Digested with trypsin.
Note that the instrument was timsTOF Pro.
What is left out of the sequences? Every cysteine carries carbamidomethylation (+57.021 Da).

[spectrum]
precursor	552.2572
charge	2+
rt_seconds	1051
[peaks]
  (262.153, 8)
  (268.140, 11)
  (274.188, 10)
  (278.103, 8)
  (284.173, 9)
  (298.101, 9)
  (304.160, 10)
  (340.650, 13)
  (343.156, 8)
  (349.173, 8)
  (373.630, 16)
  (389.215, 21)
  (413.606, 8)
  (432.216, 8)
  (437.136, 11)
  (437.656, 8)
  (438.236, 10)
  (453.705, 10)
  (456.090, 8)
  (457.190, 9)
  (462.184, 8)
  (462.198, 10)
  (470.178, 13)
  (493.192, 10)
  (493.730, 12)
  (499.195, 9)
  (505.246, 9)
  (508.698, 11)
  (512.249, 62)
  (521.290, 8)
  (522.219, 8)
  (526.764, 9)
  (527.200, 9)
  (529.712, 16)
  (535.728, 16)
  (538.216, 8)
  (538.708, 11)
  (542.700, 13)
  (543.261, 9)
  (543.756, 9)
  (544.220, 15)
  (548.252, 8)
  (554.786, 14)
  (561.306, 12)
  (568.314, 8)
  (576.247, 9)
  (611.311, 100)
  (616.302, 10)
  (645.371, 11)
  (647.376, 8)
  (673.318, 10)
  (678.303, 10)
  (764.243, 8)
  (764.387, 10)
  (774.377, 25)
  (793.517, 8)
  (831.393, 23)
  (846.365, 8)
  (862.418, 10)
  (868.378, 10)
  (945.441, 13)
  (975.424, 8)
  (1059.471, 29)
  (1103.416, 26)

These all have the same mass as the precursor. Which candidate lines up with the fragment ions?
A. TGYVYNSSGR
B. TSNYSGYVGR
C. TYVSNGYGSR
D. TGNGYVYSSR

Option D.

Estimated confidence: 99%
Assignments:
y2 262.153
y4 512.249
precursor-18^2+ 543.261
precursor-17^2+ 543.756
y5 611.311
y6 774.377
y7 831.393
y8 945.441